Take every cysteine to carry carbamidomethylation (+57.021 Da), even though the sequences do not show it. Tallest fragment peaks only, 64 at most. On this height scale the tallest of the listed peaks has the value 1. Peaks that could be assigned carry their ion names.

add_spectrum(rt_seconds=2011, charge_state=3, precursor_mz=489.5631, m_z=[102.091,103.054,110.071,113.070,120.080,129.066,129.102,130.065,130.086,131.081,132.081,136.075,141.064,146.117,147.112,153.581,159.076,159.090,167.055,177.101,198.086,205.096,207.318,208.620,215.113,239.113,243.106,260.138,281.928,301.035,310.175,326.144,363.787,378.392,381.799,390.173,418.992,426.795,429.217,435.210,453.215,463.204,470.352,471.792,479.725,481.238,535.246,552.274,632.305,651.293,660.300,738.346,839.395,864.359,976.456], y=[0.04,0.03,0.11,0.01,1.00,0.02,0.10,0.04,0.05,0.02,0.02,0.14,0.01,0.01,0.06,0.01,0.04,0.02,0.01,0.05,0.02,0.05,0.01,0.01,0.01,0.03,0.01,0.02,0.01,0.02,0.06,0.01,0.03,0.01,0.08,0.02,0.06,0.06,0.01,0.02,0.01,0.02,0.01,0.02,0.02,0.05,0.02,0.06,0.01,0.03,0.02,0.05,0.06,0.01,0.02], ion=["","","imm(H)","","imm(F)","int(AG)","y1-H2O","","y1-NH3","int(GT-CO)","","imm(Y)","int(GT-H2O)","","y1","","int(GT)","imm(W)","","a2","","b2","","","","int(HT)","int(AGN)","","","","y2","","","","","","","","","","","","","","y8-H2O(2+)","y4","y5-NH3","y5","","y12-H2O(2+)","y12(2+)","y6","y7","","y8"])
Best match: FGTGQHTWAGNYK (99%)
Modifications: none
Molecular formula: C67H91N19O19
Calculated mass: 1465.6739 Da
Intensity explained: 75%
Bonds covered: 9 of 12
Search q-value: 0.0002
Stretches of unproven order: T3-Q5, G10-N11

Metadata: Sample from Nitrospira moscoviensis. The sample: run type: fraction series; strain: M-1; genome: NZ_CP011801.1; material: cells; medium: NOB mineral salts medium with nitrite; setting: membrane bioreactor, steady state; extract: soluble protein fraction, high pH reversed-phase fractionated; fraction: high pH fraction 5. The proteins had been digested by trypsin. For these measurements the instrument was Q Exactive.